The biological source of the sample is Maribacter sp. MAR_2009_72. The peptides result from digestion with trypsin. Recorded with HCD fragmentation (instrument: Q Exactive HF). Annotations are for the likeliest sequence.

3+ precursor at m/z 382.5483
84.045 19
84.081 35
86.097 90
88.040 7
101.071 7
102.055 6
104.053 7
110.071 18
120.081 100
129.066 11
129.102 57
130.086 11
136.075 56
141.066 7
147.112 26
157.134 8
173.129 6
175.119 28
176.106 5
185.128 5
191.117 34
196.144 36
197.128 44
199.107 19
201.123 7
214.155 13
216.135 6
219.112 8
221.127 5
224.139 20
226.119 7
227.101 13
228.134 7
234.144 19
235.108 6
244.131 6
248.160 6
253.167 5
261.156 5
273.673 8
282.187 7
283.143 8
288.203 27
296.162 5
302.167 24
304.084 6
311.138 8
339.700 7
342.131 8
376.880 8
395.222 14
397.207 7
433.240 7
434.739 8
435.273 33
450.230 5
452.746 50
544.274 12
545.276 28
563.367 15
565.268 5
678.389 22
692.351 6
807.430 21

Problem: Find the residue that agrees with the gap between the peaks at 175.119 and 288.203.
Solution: Between the peaks lies a gap of 113.084, matching leucine or isoleucine (L/I), for which the residue mass is 113.084.

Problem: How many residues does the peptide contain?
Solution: The peptide is 9 residues long.

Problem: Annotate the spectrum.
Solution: 175.119: y1, 288.203: y2, 435.273: y3, 563.367: y4, 282.187: y4++, 678.389: y5, 339.700: y5++, 807.430: y6, 452.746: y7++, 302.167: y7+++, 273.673: y4-NH3++, 395.222: y6-H2O++, 224.139: b2-H2O, 450.230: b4-H2O, 565.268: b5-H2O, 101.071: a1, 214.155: a2, 376.880: precursor-NH3+++, 199.107: int. PE-CO, 216.135: int. DK-CO, 227.101: int. PE, 244.131: int. DK, 342.131: int. PED, 84.045: immonium E-H2O, 84.081: immonium K-NH3, 86.097: immonium L/I, 88.040: immonium D, 102.055: immonium E, 120.081: immonium F

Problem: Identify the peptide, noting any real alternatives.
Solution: QLPEDKFLR - firm